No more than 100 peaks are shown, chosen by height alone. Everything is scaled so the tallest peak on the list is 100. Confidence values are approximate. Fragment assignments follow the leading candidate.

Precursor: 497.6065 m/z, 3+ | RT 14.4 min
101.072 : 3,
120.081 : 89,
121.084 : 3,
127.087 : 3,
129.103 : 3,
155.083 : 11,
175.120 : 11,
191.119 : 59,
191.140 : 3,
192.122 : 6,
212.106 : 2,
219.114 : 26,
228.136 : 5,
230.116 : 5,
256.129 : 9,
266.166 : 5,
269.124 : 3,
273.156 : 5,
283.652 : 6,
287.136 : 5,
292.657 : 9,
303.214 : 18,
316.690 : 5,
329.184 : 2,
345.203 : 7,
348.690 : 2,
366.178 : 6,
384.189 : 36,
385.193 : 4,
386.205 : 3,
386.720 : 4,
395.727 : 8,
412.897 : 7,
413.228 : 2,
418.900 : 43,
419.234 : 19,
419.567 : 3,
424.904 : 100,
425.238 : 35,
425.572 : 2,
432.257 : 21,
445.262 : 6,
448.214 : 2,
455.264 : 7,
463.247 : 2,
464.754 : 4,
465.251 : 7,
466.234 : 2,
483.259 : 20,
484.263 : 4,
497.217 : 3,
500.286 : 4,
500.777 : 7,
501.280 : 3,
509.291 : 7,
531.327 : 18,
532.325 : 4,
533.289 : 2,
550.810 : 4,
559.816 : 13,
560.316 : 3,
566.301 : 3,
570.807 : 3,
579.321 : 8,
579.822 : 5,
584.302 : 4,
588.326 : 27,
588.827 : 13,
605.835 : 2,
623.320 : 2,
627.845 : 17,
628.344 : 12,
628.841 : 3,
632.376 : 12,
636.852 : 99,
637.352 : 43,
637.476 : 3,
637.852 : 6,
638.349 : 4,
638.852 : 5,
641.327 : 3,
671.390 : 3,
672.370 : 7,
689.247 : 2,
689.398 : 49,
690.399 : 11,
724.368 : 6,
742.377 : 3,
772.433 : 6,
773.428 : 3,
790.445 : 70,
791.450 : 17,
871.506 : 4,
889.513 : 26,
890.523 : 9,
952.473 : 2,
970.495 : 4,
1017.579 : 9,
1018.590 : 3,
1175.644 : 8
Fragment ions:
y(12) 3+ 424.904
y(12) 2+ 636.852
immonium F 120.081
y(7) 790.445
a(2) 191.119
y(6) 689.398
y(12) 2+ isotope 637.352
int(PGTQ) 384.189
y(12) 3+ isotope 425.238
y(11) 2+ 588.326
y(8) 889.513
b(2) 219.114
y(3) 432.257
int(PGTQV) 483.259
y(2) 303.214
y(4) 531.327
y(12)-H2O 2+ 627.845
y(7) isotope 791.450
y(11) 2+ isotope 588.827
y(10) 2+ 559.816
y(12)-H2O 2+ isotope 628.344
y(5) 632.376
y(1) 175.120
int(PG) 155.083
y(6) isotope 690.399
y(9) 1017.579
y(8) isotope 890.523
int(PGT) 256.129
y(7) 2+ 395.727
y(11) 1175.644
y(11)-H2O 2+ 579.321
y(9)-NH3 2+ 500.777
y(9) 2+ 509.291
y(6) 2+ 345.203
y(13) 2+ 672.370
y(8) 2+ 445.262
y(12) 2+ 2nd isotope 637.852
a(2) isotope 192.122
y(7)-H2O 772.433
y(4) 2+ 266.166
int(TQ) 230.116
y(5) 2+ 316.690
y(11)-H2O 2+ isotope 579.822
int(QV) 228.136
int(GTQ) 287.136
y(9)-H2O 2+ 500.286
y(10)-H2O 2+ 550.810
int(PGTQ) isotope 385.193
y(12) 2+ 3rd isotope 638.349
y(8)-H2O 871.506
int(PGTQV) isotope 484.263
y(7)-H2O 2+ 386.720
y(6)-H2O 671.390
y(9)-NH3 2+ isotope 501.280
y(12)-H2O 2+ 2nd isotope 628.841
int(GTQ-H2O) 269.124
int(PG-CO) 127.087
y(10) 2+ isotope 560.316
y(9) isotope 1018.590
immonium Q 101.072
immonium F isotope 121.084
int(GTQV) 386.205
int(TQV) 329.184
int(TQ-H2O) 212.106
y(12) 3+ 2nd isotope 425.572
Assignment: FAPGTQVTGTVEKR
Assignment confidence: near certain, 99%
Chemical formula: C65H107N19O21
Precursor mass error: +5.9 ppm
Bond coverage: 13 of 13
Source protein: Ribosomal protein S1, putative (DVU_1469, Q72C15)
Residues: 376-389
Neutral mass: 1489.798 Da

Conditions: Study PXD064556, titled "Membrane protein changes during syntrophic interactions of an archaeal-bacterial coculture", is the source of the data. Species in the dataset: Nitratidesulfovibrio vulgaris str. Hildenborough and Methanococcus maripaludis S2. Sample details: material: whole cells; medium: CCMA medium, anaerobic, 37 °C; time: stationary phase. Digestion: trypsin. Instrument and fragmentation method: Orbitrap Exploris 480, HCD.